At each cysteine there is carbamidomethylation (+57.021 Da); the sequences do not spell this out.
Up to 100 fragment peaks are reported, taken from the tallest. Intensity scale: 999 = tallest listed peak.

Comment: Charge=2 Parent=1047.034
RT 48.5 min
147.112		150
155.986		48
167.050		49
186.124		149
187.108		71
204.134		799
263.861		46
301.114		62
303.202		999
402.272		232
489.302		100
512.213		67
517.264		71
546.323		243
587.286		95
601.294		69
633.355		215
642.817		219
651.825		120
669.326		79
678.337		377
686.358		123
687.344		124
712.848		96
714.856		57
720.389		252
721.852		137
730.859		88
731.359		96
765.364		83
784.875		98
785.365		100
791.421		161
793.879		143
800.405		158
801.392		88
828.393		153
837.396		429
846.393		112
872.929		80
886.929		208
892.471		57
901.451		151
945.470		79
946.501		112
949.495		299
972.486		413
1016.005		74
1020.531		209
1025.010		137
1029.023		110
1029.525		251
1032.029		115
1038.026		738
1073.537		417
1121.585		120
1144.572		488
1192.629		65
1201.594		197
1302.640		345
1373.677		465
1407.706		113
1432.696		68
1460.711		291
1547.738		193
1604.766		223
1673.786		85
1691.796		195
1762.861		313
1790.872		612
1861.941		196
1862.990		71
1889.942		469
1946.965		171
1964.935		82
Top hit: NSGATRVNTATAGTASSGSVVGK (confidence 98%)
Modifications: none
Chemical formula: C83H145N29O34
Explained intensity: 87%
Bonds covered: 18 of 22
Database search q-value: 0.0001
Protein match: Dihydrolipoamide acetyltransferase (ECC02_009508, A0A7J6XTZ5)
Position in protein: 211-233
Precursor neutral mass: 2092.053 Da
Order not fixed by the main ion series: N1-S2, G3-R6
Peak assignments:
  303.202 y3
  204.134 y2
  1038.026 p-H2O 2+
  1790.872 b20
  1144.572 b12
  1889.942 b21
  1373.677 b15
  837.396 b19-H2O 2+
  1073.537 b11
  972.486 b10
  678.337 b15-H2O 2+
  1302.640 b14
  1762.861 a20
  949.495 y11
  1460.711 b16
  720.389 y8
  546.323 y6
  402.272 y4
  1604.766 b18
  642.817 b14-H2O 2+
  633.355 y7
  1020.531 y12
  886.929 b20-H2O 2+
  1201.594 b13
  1861.941 a21
  1691.796 b19
  1547.738 b17
  1946.965 b22
  791.421 y9
  800.405 b8
  901.451 b9
  147.112 y1
  186.124 y2-H2O
  793.879 b18-H2O 2+
  721.852 b16-H2O 2+
  687.344 b15 2+
  686.358 b7
  1121.585 y13
  651.825 b14 2+
  1407.706 y16
  846.393 b19 2+
  946.501 y21 2+
  489.302 y5
  731.359 b16 2+ isotope
  587.286 b6
  730.859 b16 2+
  1673.786 b19-H2O
  765.364 b17-H2O 2+
  945.470 b21 2+
  669.326 b7-NH3
  187.108 y2-NH3
  601.294 b13 2+
  1192.629 y14
  892.471 y10

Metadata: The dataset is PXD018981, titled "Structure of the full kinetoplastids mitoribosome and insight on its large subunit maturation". The study covers Leishmania tarentolae and Trypanosoma cruzi cruzi. The protease here was trypsin. Acquired on Q Exactive.